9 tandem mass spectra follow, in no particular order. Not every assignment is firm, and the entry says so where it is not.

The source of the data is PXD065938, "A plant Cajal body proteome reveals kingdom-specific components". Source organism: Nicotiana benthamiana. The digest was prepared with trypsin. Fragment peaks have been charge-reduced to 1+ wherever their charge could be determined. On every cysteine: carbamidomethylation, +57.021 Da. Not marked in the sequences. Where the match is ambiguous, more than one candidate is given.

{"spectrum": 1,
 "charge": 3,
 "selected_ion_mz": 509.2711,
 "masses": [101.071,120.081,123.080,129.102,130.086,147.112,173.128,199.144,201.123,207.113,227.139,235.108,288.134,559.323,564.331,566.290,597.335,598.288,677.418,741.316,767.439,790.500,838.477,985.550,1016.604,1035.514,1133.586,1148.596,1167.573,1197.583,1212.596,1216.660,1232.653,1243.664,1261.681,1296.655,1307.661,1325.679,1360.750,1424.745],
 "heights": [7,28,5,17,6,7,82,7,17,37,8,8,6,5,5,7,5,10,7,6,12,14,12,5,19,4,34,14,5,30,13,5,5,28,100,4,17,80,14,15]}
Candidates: {"TVLIM(ox)ELINNIAK and a calcium ion in place of two protons (+37.947 Da), position not fixed by the fragments": "fairly confident, 90%"}
Explained peaks:
* 129.102 = y1-H2O
* 130.086 = y1-NH3
* 147.112 = y1
* 173.128 = a2
* 201.123 = b2
* 559.323 = y5
* 598.288 = y10-NH3^2+
* 741.316 = b6
* 1035.514 = y9-CH4SO
* 1148.596 = y10-CH4SO
* 1212.596 = y10
* 1261.681 = y11-CH4SO
* 1307.661 = y11-H2O
* 1325.679 = y11
* 1360.750 = y12-CH4SO
* 1424.745 = y12

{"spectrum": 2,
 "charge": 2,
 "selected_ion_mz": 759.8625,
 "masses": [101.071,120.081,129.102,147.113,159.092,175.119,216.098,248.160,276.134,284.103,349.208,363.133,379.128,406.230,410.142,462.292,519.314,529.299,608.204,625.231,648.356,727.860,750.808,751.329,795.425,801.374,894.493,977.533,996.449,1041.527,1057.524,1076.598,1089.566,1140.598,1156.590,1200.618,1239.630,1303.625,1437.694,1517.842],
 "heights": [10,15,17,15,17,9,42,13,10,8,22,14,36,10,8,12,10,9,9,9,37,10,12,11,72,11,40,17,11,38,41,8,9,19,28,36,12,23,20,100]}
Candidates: {"TNM(diox)VM(ox)VFGEITTK": "fairly confident, 90%"}
Intensity explained: 56%
Bonds covered: 10 of 12
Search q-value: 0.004
Explained peaks:
* 120.081 = immonium F
* 129.102 = y1-H2O
* 147.113 = y1
* 216.098 = b2
* 248.160 = y2
* 349.208 = y3
* 379.128 = b3
* 410.142 = internal M(diox)VM(ox)
* 462.292 = y4
* 608.204 = b5-NH3
* 625.231 = b5
* 648.356 = y6
* 727.860 = precursor-CH4SO^2+
* 795.425 = y7
* 894.493 = y8
* 977.533 = y9-CH4SO
* 1041.527 = y9
* 1076.598 = y10-CH4SO
* 1140.598 = y10
* 1239.630 = y11-CH4SO
* 1303.625 = y11

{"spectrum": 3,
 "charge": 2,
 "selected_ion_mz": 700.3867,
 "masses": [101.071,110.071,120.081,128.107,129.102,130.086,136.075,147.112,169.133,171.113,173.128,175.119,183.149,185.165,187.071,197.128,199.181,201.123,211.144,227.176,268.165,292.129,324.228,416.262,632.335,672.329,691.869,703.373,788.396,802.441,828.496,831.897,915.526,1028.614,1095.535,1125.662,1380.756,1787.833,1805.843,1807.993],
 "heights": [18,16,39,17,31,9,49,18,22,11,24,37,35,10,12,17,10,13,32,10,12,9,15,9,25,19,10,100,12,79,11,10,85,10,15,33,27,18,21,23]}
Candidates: {"GDTPILVATDVAAR picked at isotope +1": "confident, 99%"}
Intensity explained: 40%
Bonds covered: 8 of 13
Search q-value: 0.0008
Explained peaks:
* 175.119 = y1
* 324.228 = internal PIL
* 416.262 = y4
* 632.335 = y6
* 703.373 = y7
* 802.441 = y8
* 915.526 = y9
* 1028.614 = y10
* 1125.662 = y11

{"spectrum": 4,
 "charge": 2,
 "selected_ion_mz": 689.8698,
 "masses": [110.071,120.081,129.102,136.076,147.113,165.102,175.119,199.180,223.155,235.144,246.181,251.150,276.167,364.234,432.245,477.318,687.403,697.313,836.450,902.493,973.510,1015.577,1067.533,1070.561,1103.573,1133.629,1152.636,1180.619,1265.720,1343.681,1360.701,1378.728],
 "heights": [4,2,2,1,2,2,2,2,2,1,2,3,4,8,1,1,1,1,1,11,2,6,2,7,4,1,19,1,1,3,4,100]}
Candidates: {"(ac)-RISGLIYEETR": "tentative, 40%"}
Explained peaks:
* 136.076 = immonium Y
* 175.119 = y1
* 276.167 = y2
* 697.313 = y5
* 1067.533 = y9
* 1103.573 = b9
* 1180.619 = y10
* 1378.728 = precursor

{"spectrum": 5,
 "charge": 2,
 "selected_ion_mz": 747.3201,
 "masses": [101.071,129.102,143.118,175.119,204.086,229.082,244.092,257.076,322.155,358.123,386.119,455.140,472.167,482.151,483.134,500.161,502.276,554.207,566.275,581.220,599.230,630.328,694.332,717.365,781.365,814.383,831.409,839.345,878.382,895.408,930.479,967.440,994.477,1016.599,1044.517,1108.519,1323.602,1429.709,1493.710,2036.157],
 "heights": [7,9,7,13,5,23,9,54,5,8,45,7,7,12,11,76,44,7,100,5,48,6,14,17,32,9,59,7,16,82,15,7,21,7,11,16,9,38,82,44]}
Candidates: {"(+26)-DDENVNSQPFM(ox)R": "leaning, 80%"}
Explained peaks:
* 101.071 = immonium Q
* 175.119 = y1
* 229.082 = a2
* 244.092 = internal EN
* 257.076 = b2
* 322.155 = y2
* 358.123 = a3
* 386.119 = b3
* 472.167 = a4
* 482.151 = b4-H2O
* 483.134 = b4-NH3
* 500.161 = b4
* 502.276 = y4-CH4SO
* 566.275 = y4
* 581.220 = b5-H2O
* 599.230 = b5
* 694.332 = y5
* 717.365 = y6-CH4SO
* 781.365 = y6
* 831.409 = y7-CH4SO
* 878.382 = y7-NH3
* 895.408 = y7
* 930.479 = y8-CH4SO
* 994.477 = y8
* 1044.517 = y9-CH4SO
* 1108.519 = y9

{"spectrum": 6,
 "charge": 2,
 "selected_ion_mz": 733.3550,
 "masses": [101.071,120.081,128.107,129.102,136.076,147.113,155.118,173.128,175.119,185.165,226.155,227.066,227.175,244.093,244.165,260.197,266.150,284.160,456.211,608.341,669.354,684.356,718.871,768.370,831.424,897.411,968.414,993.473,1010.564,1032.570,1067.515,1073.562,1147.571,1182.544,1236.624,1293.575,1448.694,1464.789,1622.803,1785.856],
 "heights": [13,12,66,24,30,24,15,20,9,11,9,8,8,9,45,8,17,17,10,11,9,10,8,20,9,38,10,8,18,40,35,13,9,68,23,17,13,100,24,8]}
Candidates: {"(ac)-LQDGLECGGAYLK": "fairly confident, 85%"}
Intensity explained: 49%
Bonds covered: 8 of 12
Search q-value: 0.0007
Explained peaks:
* 101.071 = immonium Q
* 128.107 = a1
* 129.102 = y1-H2O
* 136.076 = immonium Y
* 147.113 = y1
* 244.093 = internal QD
* 260.197 = y2
* 266.150 = b2-H2O
* 284.160 = b2
* 456.211 = b4
* 608.341 = y6
* 768.370 = y7
* 897.411 = y8
* 993.473 = y9-NH3
* 1067.515 = y10
* 1182.544 = y11
* 1293.575 = y12-NH3

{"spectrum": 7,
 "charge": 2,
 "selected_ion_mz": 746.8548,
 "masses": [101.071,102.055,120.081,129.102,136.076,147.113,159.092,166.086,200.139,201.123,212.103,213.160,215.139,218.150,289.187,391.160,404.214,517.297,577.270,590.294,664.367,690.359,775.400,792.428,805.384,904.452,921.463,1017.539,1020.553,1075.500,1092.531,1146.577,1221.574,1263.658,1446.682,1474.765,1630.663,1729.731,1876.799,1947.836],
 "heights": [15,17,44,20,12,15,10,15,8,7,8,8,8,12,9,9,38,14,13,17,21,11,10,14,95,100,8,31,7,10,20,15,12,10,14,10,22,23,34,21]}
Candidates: {"FDQPLTSNPNVGGF": "tentative, 60%"}
Explained peaks:
* 101.071 = immonium Q
* 120.081 = immonium F
* 166.086 = y1
* 391.160 = b3
* 590.294 = y6

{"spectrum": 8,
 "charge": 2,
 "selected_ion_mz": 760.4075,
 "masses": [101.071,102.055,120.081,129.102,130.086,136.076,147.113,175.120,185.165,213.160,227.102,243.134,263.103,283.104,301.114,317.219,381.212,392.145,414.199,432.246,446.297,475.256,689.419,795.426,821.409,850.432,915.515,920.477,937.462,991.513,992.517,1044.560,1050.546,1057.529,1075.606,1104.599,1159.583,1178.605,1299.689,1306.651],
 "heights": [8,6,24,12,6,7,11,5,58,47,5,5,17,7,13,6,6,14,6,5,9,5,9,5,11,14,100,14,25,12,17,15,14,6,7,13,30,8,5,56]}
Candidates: {"VLEQLSGQ(deam)SPVFSK": "fairly confident, 90%"}
Intensity explained: 37%
Bonds covered: 7 of 13
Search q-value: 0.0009
Explained peaks:
* 101.071 = immonium Q
* 102.055 = immonium E
* 120.081 = immonium F
* 129.102 = y1-H2O
* 130.086 = y1-NH3
* 147.113 = y1
* 185.165 = a2
* 213.160 = b2
* 381.212 = y3
* 850.432 = y8
* 937.462 = y9
* 1050.546 = y10
* 1178.605 = y11
Likely also present: IVFDEPESGVTVVK [z=2] - y4 446.297, b4 475.256, y7 689.419, y9 915.515, y10 1044.560, y11 1159.583, y12 1306.651

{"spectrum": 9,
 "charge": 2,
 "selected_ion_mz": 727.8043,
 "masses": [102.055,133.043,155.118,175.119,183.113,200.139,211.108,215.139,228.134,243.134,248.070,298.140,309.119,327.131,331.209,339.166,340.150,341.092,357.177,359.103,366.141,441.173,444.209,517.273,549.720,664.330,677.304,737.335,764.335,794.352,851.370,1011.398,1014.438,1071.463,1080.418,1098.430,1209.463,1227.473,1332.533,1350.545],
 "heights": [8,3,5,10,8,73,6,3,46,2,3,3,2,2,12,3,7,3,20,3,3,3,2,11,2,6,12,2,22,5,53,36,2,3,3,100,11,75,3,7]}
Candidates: {"(+26)-EGGGGGYGGGGGGYGGGR": "doubtful, 35%"}
Explained peaks:
* 102.055 = immonium E
* 175.119 = y1
* 309.119 = b4-H2O
* 327.131 = b4
* 366.141 = b5-H2O
* 441.173 = b6
* 737.335 = y9
* 794.352 = y10
* 851.370 = y11
* 1014.438 = y12
* 1071.463 = y13